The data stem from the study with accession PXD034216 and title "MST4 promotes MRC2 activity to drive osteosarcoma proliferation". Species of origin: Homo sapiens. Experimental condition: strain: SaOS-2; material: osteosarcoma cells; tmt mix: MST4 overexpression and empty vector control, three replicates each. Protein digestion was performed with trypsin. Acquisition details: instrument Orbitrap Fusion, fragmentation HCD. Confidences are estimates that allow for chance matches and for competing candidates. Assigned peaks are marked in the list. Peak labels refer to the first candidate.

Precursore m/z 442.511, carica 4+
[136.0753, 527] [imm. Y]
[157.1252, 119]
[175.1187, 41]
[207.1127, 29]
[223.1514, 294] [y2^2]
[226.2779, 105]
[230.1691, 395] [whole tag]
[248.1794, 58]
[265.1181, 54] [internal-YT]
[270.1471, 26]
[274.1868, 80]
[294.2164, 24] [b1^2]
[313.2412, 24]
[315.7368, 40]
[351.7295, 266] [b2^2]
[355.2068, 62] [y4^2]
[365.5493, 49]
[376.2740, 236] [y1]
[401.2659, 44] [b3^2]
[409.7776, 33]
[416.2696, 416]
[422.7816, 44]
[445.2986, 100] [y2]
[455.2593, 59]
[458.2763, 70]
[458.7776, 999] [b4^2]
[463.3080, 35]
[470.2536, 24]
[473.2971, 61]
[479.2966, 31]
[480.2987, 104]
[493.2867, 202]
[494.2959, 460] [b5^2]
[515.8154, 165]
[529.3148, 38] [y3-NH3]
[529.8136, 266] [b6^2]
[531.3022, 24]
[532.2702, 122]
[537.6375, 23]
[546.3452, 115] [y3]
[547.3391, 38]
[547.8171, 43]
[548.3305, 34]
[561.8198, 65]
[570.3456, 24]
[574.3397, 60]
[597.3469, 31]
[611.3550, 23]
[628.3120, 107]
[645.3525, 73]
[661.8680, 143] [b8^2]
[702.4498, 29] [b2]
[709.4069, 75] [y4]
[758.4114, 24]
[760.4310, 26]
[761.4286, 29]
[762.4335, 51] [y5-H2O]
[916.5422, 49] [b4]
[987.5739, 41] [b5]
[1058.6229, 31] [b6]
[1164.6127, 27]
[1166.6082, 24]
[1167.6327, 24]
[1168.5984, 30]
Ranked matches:
  [+229.1629]-K[+229.1629]DVDAAYTS[-18.0106]K[+229.1629] [fair, 80%]
  [+229.1629]-K[+229.1629]DVDAAYT[-18.0106]SK[+229.1629] [speculative, 10%]
The doubt is over which residue is modified.
Source protein: Keratin, type II cytoskeletal 73 (KRT73, Q86Y46)